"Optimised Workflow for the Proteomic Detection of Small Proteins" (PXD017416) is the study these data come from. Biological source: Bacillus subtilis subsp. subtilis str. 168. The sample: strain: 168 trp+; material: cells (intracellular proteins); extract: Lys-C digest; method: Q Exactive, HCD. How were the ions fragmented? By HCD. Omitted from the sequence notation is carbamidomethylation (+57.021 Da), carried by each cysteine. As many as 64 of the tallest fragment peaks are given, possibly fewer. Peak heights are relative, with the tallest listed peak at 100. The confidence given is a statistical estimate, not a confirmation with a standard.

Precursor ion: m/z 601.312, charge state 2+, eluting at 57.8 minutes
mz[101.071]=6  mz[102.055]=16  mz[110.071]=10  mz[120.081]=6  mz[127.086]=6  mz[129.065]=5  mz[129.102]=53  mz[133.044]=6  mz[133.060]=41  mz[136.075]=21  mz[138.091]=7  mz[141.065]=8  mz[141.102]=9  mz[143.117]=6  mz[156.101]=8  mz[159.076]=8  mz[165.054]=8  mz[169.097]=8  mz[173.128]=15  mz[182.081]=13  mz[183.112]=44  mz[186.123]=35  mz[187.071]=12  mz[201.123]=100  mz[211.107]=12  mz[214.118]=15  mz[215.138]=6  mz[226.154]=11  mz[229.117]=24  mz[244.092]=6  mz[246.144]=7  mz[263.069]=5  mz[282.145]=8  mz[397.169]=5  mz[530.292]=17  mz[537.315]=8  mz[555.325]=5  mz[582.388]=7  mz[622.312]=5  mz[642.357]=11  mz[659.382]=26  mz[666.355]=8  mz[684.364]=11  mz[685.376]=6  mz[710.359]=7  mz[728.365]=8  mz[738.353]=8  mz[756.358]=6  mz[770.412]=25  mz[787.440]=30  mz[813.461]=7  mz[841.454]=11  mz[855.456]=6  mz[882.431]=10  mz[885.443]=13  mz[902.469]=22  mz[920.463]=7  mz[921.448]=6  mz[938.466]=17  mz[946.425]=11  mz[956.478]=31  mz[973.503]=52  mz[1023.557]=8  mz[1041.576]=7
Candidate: EVADQGRISIN
Estimated probability: 99%
Lower-ranked matches: -
Modifications: none; Formula: C49H84N16O19; Explained intensity: 52%; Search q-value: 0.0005; Protein: RQC P-site tRNA stabilizing factor (rqcP, P37557); Protein positions: 21-31; Neutral mass: 1200.609 Da; Cleavage: one end was not made by the enzyme; Order not fixed by the main ion series: E1-V2, G6-R7, I8-S9
Fragment annotation: a2 = 201.123, y9 = 973.503, y1 = 133.060, b9 = 956.478, y7 = 787.440, y6 = 659.382, y7-NH3 = 770.412, b2 = 229.117, y8 = 902.469, b9-H2O = 938.466, a1 = 102.055, y8-NH3 = 885.443, b2-H2O = 211.107, int AD = 187.071, y6-NH3 = 642.357, b3-H2O = 282.145, int AD-CO = 159.076, a7 = 728.365, b7-H2O = 738.353, y2 = 246.144, Imm-Q = 101.071, int DQ = 244.092, b7 = 756.358, b4-H2O = 397.169